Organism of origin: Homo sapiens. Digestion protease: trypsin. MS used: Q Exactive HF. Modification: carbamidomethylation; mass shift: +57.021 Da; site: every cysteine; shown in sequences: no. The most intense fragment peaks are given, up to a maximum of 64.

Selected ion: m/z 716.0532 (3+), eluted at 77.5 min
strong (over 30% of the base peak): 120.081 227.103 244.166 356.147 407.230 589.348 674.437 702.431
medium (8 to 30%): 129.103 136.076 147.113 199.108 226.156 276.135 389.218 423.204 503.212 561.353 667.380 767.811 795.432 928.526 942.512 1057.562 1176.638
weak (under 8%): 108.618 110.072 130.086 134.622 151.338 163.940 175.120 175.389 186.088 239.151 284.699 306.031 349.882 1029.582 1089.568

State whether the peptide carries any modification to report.
None to report.

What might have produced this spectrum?
VRYGLIPEEFFQFLYPK, 99%

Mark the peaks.
147.113 is y1 +K, 244.166 is y2 +P, 407.230 is y3 +Y, 667.380 is y5 +FL, 795.432 is y6 +Q, 942.512 is y7 +F, 1089.568 is y8 +F, 589.348 is b5, 702.431 is b6 +I, 928.526 is b8 +PE, 1057.562 is b9 +E, 129.103 is y1-H2O, 130.086 is y1-NH3, 226.156 is y2-H2O, 389.218 is y3-H2O, 239.151 is b2-NH3, 561.353 is a5, 674.437 is a6, 199.108 is int PE-CO, 227.103 is int PE, 276.135 is int FQ, 356.147 is int PEE, 423.204 is int FFQ, 503.212 is int PEEF, 120.081 is F immonium, 136.076 is Y immonium

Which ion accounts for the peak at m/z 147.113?
m/z 147.113 is labelled y1, which refers to the last residue (K), charge 1+.

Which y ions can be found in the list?
y1, y2, y3, y5, y6, y7 and y8.

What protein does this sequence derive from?
ATP synthase peripheral stalk subunit b, mitochondrial (ATP5PB, P24539), residues 54 to 70.